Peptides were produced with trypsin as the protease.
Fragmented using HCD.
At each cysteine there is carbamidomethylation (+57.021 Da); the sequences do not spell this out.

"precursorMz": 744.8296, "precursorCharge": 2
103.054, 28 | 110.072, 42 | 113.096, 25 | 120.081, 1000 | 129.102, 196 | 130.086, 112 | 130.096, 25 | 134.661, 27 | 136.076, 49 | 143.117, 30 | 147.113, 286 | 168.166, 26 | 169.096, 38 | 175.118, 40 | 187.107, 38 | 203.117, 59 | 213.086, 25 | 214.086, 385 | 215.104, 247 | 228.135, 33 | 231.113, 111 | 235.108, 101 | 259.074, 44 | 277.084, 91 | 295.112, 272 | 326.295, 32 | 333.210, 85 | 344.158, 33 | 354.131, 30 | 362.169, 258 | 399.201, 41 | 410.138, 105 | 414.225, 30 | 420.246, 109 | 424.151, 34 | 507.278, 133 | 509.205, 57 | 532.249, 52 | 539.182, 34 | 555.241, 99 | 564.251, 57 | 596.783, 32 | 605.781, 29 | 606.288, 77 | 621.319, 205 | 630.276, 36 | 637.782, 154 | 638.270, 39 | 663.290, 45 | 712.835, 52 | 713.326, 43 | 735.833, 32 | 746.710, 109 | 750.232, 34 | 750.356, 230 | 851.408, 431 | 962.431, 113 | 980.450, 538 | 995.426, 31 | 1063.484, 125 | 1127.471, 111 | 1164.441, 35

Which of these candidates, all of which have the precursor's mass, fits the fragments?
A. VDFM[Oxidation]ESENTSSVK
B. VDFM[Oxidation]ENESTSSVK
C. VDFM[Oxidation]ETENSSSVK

Chosen: C (VDFM[Oxidation]ETENSSSVK). Count the b and y ions that match: 11 for A, 11 for B and 14 for C.

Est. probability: 99%
Fragment matches: 120.081 (imm. F), 129.102 (y_1-H2O), 130.086 (y_1-NH3), 147.113 (y_1), 187.107 (a_2), 215.104 (b_2), 259.074 (int(M[Oxidation]E-H2O)), 277.084 (int(M[Oxidation]E)), 295.112 (int(FM[Oxidation])), 333.210 (y_3), 344.158 (b_3-H2O), 362.169 (b_3), 410.138 (int(DFM[Oxidation])), 420.246 (y_4), 424.151 (int(FM[Oxidation]E)), 507.278 (y_5), 509.205 (b_4), 532.249 (y_10-CH4SO++), 539.182 (int(DFM[Oxidation]E)), 555.241 (y_10-H2O++), 564.251 (y_10++), 605.781 (y_11-CH4SO++), 621.319 (y_6), 637.782 (y_11++), 735.833 (p-H2O++), 750.356 (y_7), 851.408 (y_8), 962.431 (y_9-H2O), 980.450 (y_9), 1063.484 (y_10-CH4SO), 1127.471 (y_10)